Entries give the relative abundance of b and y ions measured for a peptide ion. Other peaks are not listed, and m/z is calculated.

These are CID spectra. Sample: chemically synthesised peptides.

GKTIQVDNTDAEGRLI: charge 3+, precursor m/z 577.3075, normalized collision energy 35
```
peak 186.124 I=3 = b(2)
peak 200.631 I=1 = b(4)++
peak 201.147 I=1 = y(3)++
peak 229.658 I=4 = y(4)++
peak 245.186 I=4 = y(2)
peak 264.661 I=1 = b(5)++
peak 287.171 I=1 = b(3)
peak 294.179 I=2 = y(5)++
peak 314.195 I=1 = b(6)++
peak 329.698 I=16 = y(6)++
peak 387.211 I=5 = y(7)++
peak 400.255 I=11 = b(4)
peak 401.287 I=7 = y(3)
peak 458.309 I=100 = y(4)
peak 479.254 I=23 = b(9)++
peak 494.757 I=6 = y(9)++
peak 528.314 I=33 = b(5)
peak 536.767 I=72 = b(10)++
peak 552.270 I=25 = y(10)++
peak 587.351 I=68 = y(5)
peak 601.804 I=13 = y(11)++
peak 627.382 I=57 = b(6)
peak 636.807 I=33 = b(12)++
peak 658.388 I=63 = y(6)
peak 665.833 I=11 = y(12)++
peak 722.376 I=3 = y(13)++
peak 742.409 I=11 = b(7)
peak 743.368 I=32 = b(14)++
peak 772.899 I=4 = y(14)++
peak 773.415 I=31 = y(7)
peak 799.910 I=38 = b(15)++
peak 836.947 I=1 = y(15)++
peak 856.452 I=9 = b(8)
peak 874.463 I=3 = y(8)
peak 957.500 I=7 = b(9)
peak 988.506 I=1 = y(9)
peak 1072.527 I=10 = b(10)
peak 1103.533 I=1 = y(10)
peak 1143.564 I=3 = b(11)
peak 1202.601 I=1 = y(11)
peak 1272.607 I=1 = b(12)
peak 1329.628 I=1 = b(13)
```

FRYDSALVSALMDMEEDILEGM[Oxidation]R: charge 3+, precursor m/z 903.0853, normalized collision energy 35
```
peak 311.155 I=1 = y(5)++
peak 322.154 I=10 = y(2)
peak 335.153 I=11 = b(5)++
peak 367.697 I=5 = y(6)++
peak 379.176 I=72 = y(3)
peak 425.210 I=7 = y(7)++
peak 427.214 I=12 = b(7)++
peak 508.218 I=79 = y(4)
peak 520.264 I=3 = b(9)++
peak 554.253 I=2 = y(9)++
peak 555.783 I=6 = b(10)++
peak 582.267 I=20 = b(4)
peak 612.325 I=18 = b(11)++
peak 621.302 I=80 = y(5)
peak 669.299 I=17 = b(5)
peak 677.287 I=13 = y(11)++
peak 734.387 I=23 = y(6)
peak 735.358 I=24 = b(13)++
peak 740.336 I=40 = b(6)
peak 742.807 I=33 = y(12)++
peak 800.879 I=16 = b(14)++
peak 849.413 I=58 = y(7)
peak 853.420 I=15 = b(7)
peak 865.400 I=86 = b(15)++
peak 878.384 I=30 = y(15)++
peak 927.918 I=7 = y(16)++
peak 929.921 I=29 = b(16)++
peak 952.489 I=20 = b(8)
peak 978.456 I=54 = y(8)
peak 987.435 I=44 = b(17)++
peak 1019.978 I=12 = y(18)++
peak 1039.521 I=14 = b(9)
peak 1043.977 I=86 = b(18)++
peak 1063.494 I=8 = y(19)++
peak 1100.519 I=100 = b(19)++
peak 1107.499 I=38 = y(9)
peak 1110.558 I=15 = b(10)
peak 1121.008 I=17 = y(20)++
peak 1193.551 I=17 = b(21)++
peak 1223.642 I=18 = b(11)
peak 1238.539 I=15 = y(10)
peak 1267.068 I=14 = b(22)++
peak 1280.590 I=10 = y(22)++
peak 1353.566 I=21 = y(11)
peak 1354.682 I=18 = b(12)
peak 1484.607 I=5 = y(12)
peak 1597.691 I=1 = y(13)
peak 1600.750 I=1 = b(14)
peak 1668.728 I=1 = y(14)
peak 1755.760 I=3 = y(15)
```

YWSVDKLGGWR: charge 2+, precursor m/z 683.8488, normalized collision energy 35
```
peak 350.150 I=29 = b(2)
peak 358.714 I=2 = y(6)++
peak 361.198 I=2 = y(2)
peak 390.190 I=1 = b(6)++
peak 416.227 I=3 = y(7)++
peak 418.220 I=5 = y(3)
peak 437.182 I=8 = b(3)
peak 465.761 I=2 = y(8)++
peak 475.241 I=42 = y(4)
peak 475.243 I=42 = b(8)++
peak 503.753 I=1 = b(9)++
peak 509.277 I=52 = y(9)++
peak 536.250 I=2 = b(4)
peak 588.325 I=34 = y(5)
peak 596.793 I=1 = b(10)++
peak 602.317 I=32 = y(10)++
peak 651.277 I=13 = b(5)
peak 716.420 I=45 = y(6)
peak 779.372 I=3 = b(6)
peak 831.447 I=43 = y(7)
peak 892.456 I=15 = b(7)
peak 930.516 I=23 = y(8)
peak 949.478 I=3 = b(8)
peak 1006.499 I=1 = b(9)
peak 1017.548 I=100 = y(9)
peak 1192.579 I=4 = b(10)
peak 1203.627 I=1 = y(10)
```

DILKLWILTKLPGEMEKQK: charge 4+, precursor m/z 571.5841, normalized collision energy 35
```
peak 178.108 I=1 = y(4)+++
peak 202.137 I=4 = y(3)++
peak 229.118 I=10 = b(2)
peak 266.658 I=1 = y(4)++
peak 275.171 I=2 = y(2)
peak 292.194 I=1 = b(5)++
peak 316.160 I=1 = y(8)+++
peak 332.178 I=11 = y(5)++
peak 342.202 I=3 = b(3)
peak 385.234 I=3 = b(6)++
peak 396.553 I=3 = y(10)+++
peak 396.700 I=3 = y(6)++
peak 403.266 I=5 = y(3)
peak 425.210 I=1 = y(7)++
peak 430.236 I=8 = y(11)+++
peak 441.776 I=3 = b(7)++
peak 446.623 I=1 = b(11)+++
peak 470.297 I=2 = b(4)
peak 473.737 I=20 = y(8)++
peak 478.974 I=1 = b(12)+++
peak 530.279 I=13 = y(9)++
peak 532.309 I=11 = y(4)
peak 548.842 I=3 = b(9)++
peak 583.381 I=5 = b(5)
peak 584.676 I=2 = b(15)+++
peak 594.326 I=9 = y(10)++
peak 605.346 I=5 = y(15)+++
peak 612.889 I=1 = b(10)++
peak 627.690 I=5 = b(16)+++
peak 644.850 I=37 = y(11)++
peak 648.045 I=28 = y(16)+++
peak 663.349 I=11 = y(5)
peak 669.431 I=7 = b(11)++
peak 670.388 I=2 = b(17)+++
peak 701.392 I=100 = y(12)++
peak 717.958 I=1 = b(12)++
peak 723.434 I=3 = y(18)+++
peak 746.469 I=1 = b(13)++
peak 757.934 I=27 = y(13)++
peak 769.461 I=31 = b(6)
peak 792.392 I=3 = y(6)
peak 810.990 I=11 = b(14)++
peak 849.413 I=4 = y(7)
peak 850.974 I=10 = y(14)++
peak 876.510 I=2 = b(15)++
peak 882.545 I=26 = b(7)
peak 907.516 I=28 = y(15)++
peak 941.031 I=4 = b(16)++
peak 946.466 I=43 = y(8)
peak 971.563 I=1 = y(16)++
peak 995.629 I=6 = b(8)
peak 1005.079 I=2 = b(17)++
peak 1059.550 I=5 = y(9)
peak 1096.677 I=3 = b(9)
peak 1187.645 I=1 = y(10)
peak 1224.771 I=1 = b(10)
peak 1288.693 I=1 = y(11)
peak 1337.855 I=1 = b(11)
peak 1401.777 I=1 = y(12)
peak 1491.930 I=1 = b(13)
peak 1752.013 I=1 = b(15)
```

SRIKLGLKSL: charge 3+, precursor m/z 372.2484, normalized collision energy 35
```
peak 132.102 I=11 = y(1)
peak 174.118 I=1 = y(3)++
peak 179.116 I=1 = b(3)++
peak 219.134 I=11 = y(2)
peak 230.660 I=1 = y(4)++
peak 243.163 I=6 = b(4)++
peak 244.140 I=14 = b(2)
peak 259.171 I=2 = y(5)++
peak 299.705 I=81 = b(5)++
peak 315.713 I=36 = y(6)++
peak 328.216 I=14 = b(6)++
peak 347.229 I=8 = y(3)
peak 357.224 I=100 = b(3)
peak 379.760 I=1 = y(7)++
peak 384.758 I=4 = b(7)++
peak 436.302 I=4 = y(8)++
peak 448.806 I=97 = b(8)++
peak 460.313 I=12 = y(4)
peak 485.319 I=66 = b(4)
peak 492.322 I=35 = b(9)++
peak 514.353 I=1 = y(9)++
peak 517.334 I=71 = y(5)
peak 598.404 I=2 = b(5)
peak 630.419 I=12 = y(6)
peak 655.425 I=1 = b(6)
peak 758.513 I=1 = y(7)
peak 768.509 I=7 = b(7)
```

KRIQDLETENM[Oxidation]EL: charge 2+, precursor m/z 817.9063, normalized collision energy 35
```
peak 261.145 I=1 = y(2)
peak 285.203 I=2 = b(2)
peak 377.732 I=1 = b(6)++
peak 398.287 I=2 = b(3)
peak 408.180 I=5 = y(3)
peak 442.253 I=1 = b(7)++
peak 522.223 I=11 = y(4)
peak 526.346 I=11 = b(4)
peak 557.299 I=3 = b(9)++
peak 614.320 I=6 = b(10)++
peak 641.373 I=43 = b(5)
peak 651.265 I=2 = y(5)
peak 687.838 I=26 = b(11)++
peak 752.313 I=100 = y(6)
peak 752.359 I=100 = b(12)++
peak 754.457 I=26 = b(6)
peak 881.356 I=5 = y(7)
peak 883.500 I=52 = b(7)
peak 984.547 I=10 = b(8)
peak 994.440 I=15 = y(8)
peak 1109.467 I=3 = y(9)
peak 1113.590 I=38 = b(9)
peak 1227.633 I=14 = b(10)
peak 1237.525 I=1 = y(10)
peak 1350.609 I=2 = y(11)
peak 1374.668 I=2 = b(11)
peak 1503.711 I=1 = b(12)
peak 1506.710 I=3 = y(12)
```

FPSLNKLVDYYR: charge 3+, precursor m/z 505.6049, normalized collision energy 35
```
peak 175.119 I=1 = y(1)
peak 245.128 I=14 = b(2)
peak 251.126 I=1 = y(3)++
peak 308.640 I=1 = y(4)++
peak 332.160 I=1 = b(3)
peak 338.182 I=4 = y(2)
peak 344.195 I=1 = b(6)++
peak 358.174 I=2 = y(5)++
peak 400.737 I=2 = b(7)++
peak 414.716 I=2 = y(6)++
peak 445.245 I=1 = b(4)
peak 450.271 I=5 = b(8)++
peak 478.764 I=2 = y(7)++
peak 501.246 I=7 = y(3)
peak 535.785 I=6 = y(8)++
peak 559.287 I=1 = b(5)
peak 589.316 I=2 = b(10)++
peak 592.327 I=7 = y(9)++
peak 616.273 I=24 = y(4)
peak 635.843 I=100 = y(10)++
peak 670.848 I=1 = b(11)++
peak 684.370 I=46 = y(11)++
peak 687.382 I=5 = b(6)
peak 715.341 I=15 = y(5)
peak 800.466 I=2 = b(7)
peak 828.425 I=3 = y(6)
peak 899.535 I=1 = b(8)
peak 956.520 I=1 = y(7)
peak 1014.562 I=1 = b(9)
peak 1070.563 I=1 = y(8)
```